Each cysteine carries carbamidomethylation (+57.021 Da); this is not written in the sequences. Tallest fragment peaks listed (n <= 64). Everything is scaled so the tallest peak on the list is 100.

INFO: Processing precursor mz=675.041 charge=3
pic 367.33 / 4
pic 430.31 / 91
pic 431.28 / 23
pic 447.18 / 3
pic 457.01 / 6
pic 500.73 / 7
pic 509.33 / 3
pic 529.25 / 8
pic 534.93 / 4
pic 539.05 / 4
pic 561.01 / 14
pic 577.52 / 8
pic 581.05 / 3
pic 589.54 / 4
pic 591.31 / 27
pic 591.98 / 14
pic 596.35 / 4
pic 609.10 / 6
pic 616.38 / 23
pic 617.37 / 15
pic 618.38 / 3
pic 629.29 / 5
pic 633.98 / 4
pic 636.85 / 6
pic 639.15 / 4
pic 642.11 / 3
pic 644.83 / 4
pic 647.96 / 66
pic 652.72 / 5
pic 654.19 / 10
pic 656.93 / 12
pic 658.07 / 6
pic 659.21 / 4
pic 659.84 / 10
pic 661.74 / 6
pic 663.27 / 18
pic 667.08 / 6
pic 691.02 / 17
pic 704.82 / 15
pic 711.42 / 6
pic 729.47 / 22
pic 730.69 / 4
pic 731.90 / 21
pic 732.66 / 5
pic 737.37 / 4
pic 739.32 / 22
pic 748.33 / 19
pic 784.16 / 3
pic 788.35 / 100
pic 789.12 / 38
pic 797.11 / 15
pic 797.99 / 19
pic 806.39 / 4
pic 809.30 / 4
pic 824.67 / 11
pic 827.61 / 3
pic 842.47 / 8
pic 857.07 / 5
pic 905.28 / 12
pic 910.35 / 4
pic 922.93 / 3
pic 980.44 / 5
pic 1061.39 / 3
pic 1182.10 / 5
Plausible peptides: {"ITGYVEAHNPVILSVPTGR": 0.90}
Molecular formula: C91H147N25O27 | Calculated mass: 2022.0898 Da | Matched intensity: 53% | Backbone bonds with an ion: 7 of 18 | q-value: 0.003 | Source protein: Cytoskeleton-associated protein CAP5.5, putative (Tb04.1D20.740, Q57XZ9) | Protein positions: 405-423 | Taxon: Trypanosoma brucei | Observed mass: 2022.101 Da | Stretches of unproven order: I1-T2, G3-E6, A7-V11, P16-R19
Peak labels:
- y4, 430.31
- y5, 529.25
- y6, 616.38
- y7, 729.47
- y8, 842.47
- y17++, 905.28
- b6, 663.27
- b11++, 591.31
- b12++, 647.96
- b13++, 704.82
- b14++, 748.33
- y7-H2O, 711.42
- b15-H2O++, 788.35
- y4 iso1, 431.28

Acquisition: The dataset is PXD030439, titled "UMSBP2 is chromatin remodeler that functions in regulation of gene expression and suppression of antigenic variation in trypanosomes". Species: Trypanosoma brucei. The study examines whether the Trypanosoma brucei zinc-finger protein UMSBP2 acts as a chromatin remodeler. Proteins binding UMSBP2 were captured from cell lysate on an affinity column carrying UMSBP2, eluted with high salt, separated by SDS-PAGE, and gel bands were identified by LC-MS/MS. The sample: material: cell lysate; treatment: affinity pull-down with TbUMSBP2 bait; extract: high-salt eluate, SDS-PAGE gel band, tryptic digest. The digest was prepared with trypsin. The fragmentation method was CID, and the measurements were made on LTQ Orbitrap. Fragment masses are of low resolution, good to about 0.5 m/z.